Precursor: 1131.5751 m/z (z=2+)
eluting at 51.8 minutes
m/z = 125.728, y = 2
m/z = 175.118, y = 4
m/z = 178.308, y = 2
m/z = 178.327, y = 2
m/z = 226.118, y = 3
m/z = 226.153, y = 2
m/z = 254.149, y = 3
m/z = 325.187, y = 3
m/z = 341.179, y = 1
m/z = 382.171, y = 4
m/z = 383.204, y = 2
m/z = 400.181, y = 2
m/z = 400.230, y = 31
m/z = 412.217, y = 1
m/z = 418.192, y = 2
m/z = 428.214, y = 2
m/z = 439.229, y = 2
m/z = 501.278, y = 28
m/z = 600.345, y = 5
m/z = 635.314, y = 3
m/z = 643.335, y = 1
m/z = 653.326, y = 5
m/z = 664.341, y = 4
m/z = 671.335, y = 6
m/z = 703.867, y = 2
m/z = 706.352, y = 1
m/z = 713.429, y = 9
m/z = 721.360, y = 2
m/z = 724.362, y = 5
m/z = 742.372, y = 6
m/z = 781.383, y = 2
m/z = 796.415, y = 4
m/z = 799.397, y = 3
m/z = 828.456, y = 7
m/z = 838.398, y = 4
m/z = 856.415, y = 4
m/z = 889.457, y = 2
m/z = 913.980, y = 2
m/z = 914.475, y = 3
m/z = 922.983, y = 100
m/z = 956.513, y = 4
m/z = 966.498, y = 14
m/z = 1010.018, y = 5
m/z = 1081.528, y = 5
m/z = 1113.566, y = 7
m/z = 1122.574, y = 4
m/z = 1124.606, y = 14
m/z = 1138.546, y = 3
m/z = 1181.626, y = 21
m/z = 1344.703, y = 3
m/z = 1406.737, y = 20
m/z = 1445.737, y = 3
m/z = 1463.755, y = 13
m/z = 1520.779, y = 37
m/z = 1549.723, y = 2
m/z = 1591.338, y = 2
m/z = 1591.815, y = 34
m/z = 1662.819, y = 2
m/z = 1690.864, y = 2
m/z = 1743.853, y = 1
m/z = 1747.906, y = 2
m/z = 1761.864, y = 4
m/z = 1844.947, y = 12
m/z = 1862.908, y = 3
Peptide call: GSVSSPGVAGGPQGPAQDLVTPQR (confidence 0.99)
Modified residues: none
Formula: C95H156N30O34
Monoisotopic mass: 2261.1400 Da
Backbone bonds with an ion: 17 of 23
Order not shown by the fragments: G1-V3, G7-V8, P12-Q13, P15-A16, P22-Q23
Peak assignments: 175.12: y1, 226.12: b3-H2O, 254.15: internal-PGV, 325.19: internal-PGVA, 341.18: internal-SPGV, 383.20: y3-NH3, 400.18: b5-H2O, 400.23: y3, 418.19: b5, 428.21: internal-AQDL, 439.23: internal-PGVAGG, 501.28: y4, 600.35: y5, 643.34: a8, 653.33: b8-H2O, 671.34: b8, 703.87: y13^2, 713.43: y6, 724.36: b9-H2O, 742.37: b9, 781.38: b10-H2O, 796.42: y16^2, 799.40: b10, 828.46: y7, 838.40: b11-H2O, 856.42: b11, 913.98: y19-H2O^2, 914.48: y19-NH3^2, 922.98: y19^2, 956.51: y8, 966.50: y20^2, 1010.02: y21^2, 1081.53: b13, 1122.57: precursor-H2O^2, 1124.61: y10, 1138.55: b14, 1181.63: y11, 1406.74: y13, 1445.74: y14-H2O, 1463.76: y14, 1520.78: y15, 1549.72: b18, 1591.82: y16, 1662.82: b19, 1743.85: b20-H2O, 1747.91: y18, 1761.86: b20, 1844.95: y19, 1862.91: b21

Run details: The study's record names Yarrowia lipolytica and Rhodotorula toruloides. Recorded for this sample: strain: IFO0880; material: cells; method: label-free data-dependent acquisition, Orbitrap Fusion Lumos. Peptides were produced with trypsin as the protease. Dissociation method: HCD.